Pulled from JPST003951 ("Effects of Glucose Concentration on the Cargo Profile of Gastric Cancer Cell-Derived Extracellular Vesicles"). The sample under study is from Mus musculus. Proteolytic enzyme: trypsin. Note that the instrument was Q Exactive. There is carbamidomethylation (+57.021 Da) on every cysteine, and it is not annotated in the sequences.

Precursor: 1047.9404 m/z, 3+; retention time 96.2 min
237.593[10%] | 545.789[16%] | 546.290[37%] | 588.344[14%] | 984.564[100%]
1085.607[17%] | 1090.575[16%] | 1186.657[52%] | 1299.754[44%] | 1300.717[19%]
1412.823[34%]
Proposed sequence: SSTGKDLVVGFVAGVVNVLLTTPLWVVNTR
Estimated confidence: toss-up, 60%
Other contenders: none of these (toss-up, 40%)
Explained peaks: 546.290: b11^2, 588.344: y5, 984.564: y8, 1085.607: y9, 1186.657: y10, 1299.754: y11, 1412.823: y12